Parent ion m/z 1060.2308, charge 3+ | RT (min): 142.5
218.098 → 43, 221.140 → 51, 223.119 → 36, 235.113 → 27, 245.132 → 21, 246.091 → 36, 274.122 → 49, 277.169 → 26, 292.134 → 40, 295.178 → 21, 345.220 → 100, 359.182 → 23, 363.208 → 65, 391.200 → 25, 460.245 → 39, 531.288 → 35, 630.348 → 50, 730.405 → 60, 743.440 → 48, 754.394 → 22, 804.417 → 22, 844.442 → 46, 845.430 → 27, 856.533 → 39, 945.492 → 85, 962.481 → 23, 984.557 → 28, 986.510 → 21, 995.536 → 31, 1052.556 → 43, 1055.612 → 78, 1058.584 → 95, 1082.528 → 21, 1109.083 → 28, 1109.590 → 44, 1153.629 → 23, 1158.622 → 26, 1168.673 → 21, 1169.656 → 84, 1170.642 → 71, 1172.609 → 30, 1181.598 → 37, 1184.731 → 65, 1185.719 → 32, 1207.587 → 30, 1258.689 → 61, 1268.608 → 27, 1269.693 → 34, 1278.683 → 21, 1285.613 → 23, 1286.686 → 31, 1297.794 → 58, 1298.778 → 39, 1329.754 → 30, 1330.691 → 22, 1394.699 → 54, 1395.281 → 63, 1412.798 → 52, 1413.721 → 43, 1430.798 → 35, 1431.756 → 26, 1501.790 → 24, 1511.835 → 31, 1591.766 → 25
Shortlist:
- EC(+57.02)PHIVFQAVSGPLAAATASILTNPMDVIR (strong)
Modified residues: carbamidomethylation on C2; Chemical formula: C140H228N38O42S2; Monoisotopic mass: 3177.6315 Da; Precursor mass error: +12.3 ppm; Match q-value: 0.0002; Protein match: Solute carrier family 25 member 44 (SLC25A44, Q96H78); Position in protein: 218-247; Precursor neutral mass: 3177.671 Da
Interpreted peaks:
m/z 730.405: y6
m/z 844.442: y7
m/z 945.492: y8
m/z 1052.556: b21-NH3²⁺
m/z 1058.584: y9
m/z 1082.528: b9
m/z 1109.083: b22-NH3²⁺
m/z 1109.590: b22-NH3²⁺+i
m/z 1153.629: y10-H2O
m/z 1181.598: b10
m/z 1258.689: y11
m/z 1268.608: b11
m/z 1329.754: y12
m/z 1330.691: b26-NH3²⁺
m/z 1412.798: y13-H2O
m/z 1413.721: y13-NH3
m/z 1430.798: y13
m/z 1501.790: y14

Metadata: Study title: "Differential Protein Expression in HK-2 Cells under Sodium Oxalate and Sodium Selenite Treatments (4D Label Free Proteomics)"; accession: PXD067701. This sample is of Homo sapiens origin. Recorded for this sample: strain: HK-2; material: cells. Digestion was done with trypsin. The mass spectrometer used was Q Exactive, with HCD as the fragmentation method.